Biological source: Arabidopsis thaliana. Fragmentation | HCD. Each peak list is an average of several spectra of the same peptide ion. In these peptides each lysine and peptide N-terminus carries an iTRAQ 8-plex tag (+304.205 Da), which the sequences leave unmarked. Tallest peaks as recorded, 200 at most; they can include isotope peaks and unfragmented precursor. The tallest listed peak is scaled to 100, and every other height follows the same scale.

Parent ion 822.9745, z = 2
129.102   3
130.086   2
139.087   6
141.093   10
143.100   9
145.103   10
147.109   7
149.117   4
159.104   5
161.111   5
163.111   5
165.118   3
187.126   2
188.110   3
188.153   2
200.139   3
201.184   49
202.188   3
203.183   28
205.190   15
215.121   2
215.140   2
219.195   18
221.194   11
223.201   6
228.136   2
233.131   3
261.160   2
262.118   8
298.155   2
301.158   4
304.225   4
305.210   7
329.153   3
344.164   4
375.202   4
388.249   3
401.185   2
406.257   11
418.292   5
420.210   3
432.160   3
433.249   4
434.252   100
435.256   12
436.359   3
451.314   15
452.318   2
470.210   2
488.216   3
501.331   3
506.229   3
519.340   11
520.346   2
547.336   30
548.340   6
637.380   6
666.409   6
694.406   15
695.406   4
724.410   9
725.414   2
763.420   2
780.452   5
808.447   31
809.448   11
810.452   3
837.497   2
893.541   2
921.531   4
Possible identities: {"EIFNISGEK": "99%"}
Modifications: only the fixed ones | Share of listed intensity explained: 54% | Backbone bonds with an ion: 7 of 8 | From protein: Chloroplast stem-loop binding protein of 41 kDa b, chloroplastic (CSP41B, Q9SA52) | Organism: Arabidopsis thaliana
Identified fragments:
mz,ion
434.252,b1
808.447,b4
547.336,b2
694.406,b3
451.314,y1
435.256,b1 13C
519.340,a2
809.448,b4 13C
406.257,a1
724.410,y4
262.118,int FN
305.210,whole tag
666.409,a3
637.380,y3
548.340,b2 13C
780.452,a4
695.406,b3 13C
375.202,int IFN
921.531,b5
200.139,int NI-CO
810.452,b4 13C2
893.541,a5
837.497,y5
452.318,y1 13C
261.160,int IF
520.346,a2 13C
725.414,y4 13C
228.136,int NI